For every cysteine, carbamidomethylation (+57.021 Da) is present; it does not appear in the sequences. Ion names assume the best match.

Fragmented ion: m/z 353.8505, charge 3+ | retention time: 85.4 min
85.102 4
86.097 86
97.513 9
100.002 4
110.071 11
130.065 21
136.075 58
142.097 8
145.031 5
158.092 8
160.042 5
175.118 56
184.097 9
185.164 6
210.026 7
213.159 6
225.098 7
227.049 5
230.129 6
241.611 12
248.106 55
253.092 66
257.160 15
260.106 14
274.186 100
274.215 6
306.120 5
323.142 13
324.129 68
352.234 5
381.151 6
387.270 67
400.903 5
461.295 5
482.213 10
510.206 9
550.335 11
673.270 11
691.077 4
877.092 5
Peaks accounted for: 175.118 y1, 274.186 y2, 387.270 y3, 550.335 y4, 253.092 b2, 324.129 b3, 510.206 b4, 673.270 b5, 158.092 y1-NH3, 257.160 y2-NH3, 306.120 b3-H2O, 225.098 a2, 482.213 a4, 185.164 internal IV-CO, 213.159 internal IV, 86.097 imm L/I, 110.071 imm H, 136.075 imm Y
Possible identities: {"DHAWYIVR": "very high"}
Mods: none | Elemental formula: C50H70N14O12 | Calculated monoisotopic mass: 1058.5298 Da | Matched intensity: 74% | Bond coverage: 6 of 7 | Precursor neutral mass: 1058.530 Da

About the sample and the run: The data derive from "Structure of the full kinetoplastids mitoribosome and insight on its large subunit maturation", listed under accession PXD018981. Species in the dataset: Leishmania tarentolae and Trypanosoma cruzi cruzi. Proteins were digested with trypsin. Spectrometer: Q Exactive.